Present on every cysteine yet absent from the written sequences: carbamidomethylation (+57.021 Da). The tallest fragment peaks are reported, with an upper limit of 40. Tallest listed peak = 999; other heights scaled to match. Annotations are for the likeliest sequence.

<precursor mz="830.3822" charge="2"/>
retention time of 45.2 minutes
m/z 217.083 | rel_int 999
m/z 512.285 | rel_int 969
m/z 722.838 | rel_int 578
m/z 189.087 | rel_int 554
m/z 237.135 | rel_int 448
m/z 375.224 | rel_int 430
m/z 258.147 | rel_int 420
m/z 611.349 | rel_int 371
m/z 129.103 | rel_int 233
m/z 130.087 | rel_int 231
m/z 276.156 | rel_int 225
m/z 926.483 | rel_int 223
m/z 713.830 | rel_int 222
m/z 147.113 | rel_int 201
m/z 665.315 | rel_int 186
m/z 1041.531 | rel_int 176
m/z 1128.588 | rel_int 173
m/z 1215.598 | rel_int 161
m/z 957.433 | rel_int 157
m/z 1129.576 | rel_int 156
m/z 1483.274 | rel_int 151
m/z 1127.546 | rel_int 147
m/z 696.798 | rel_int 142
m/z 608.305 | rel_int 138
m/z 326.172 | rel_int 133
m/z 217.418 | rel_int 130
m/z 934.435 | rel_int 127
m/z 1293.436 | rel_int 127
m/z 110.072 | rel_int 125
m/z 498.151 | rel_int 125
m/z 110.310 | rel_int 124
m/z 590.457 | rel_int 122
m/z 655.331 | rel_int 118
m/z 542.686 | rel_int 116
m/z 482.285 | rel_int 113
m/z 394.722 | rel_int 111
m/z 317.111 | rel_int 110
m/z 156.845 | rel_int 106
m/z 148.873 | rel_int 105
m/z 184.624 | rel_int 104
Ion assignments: 110.072 H immonium | 129.103 y1-H2O | 130.087 y1-NH3 | 147.113 y1 | 189.087 a2 | 217.083 b2 | 237.135 int VH | 258.147 y2-H2O | 276.156 y2 | 375.224 y3 | 512.285 y4 | 608.305 y11(2+) | 611.349 y5 | 665.315 y12(2+) | 713.830 y13-NH3(2+) | 926.483 y8 | 1041.531 y9 | 1215.598 y11
Best match: SENNSSN(+0.98)SDIVHVEK [99%]
Elemental formula: C66H106N20O30
Precursor mass error: +6.9 ppm
Explained intensity: 66%
Cleavages seen: 10 of 14
Protein match: Bcl-2-like protein 13 (BCL2L13, Q9BXK5)
Organism: Homo sapiens
Residues the ladder does not order: S1-E2, S8-I10

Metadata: Source species: Homo sapiens. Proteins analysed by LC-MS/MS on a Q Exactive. Experimental condition: method: Q Exactive, LC-MS/MS. Peptides were produced with trypsin as the protease. Precursor fragmentation: HCD.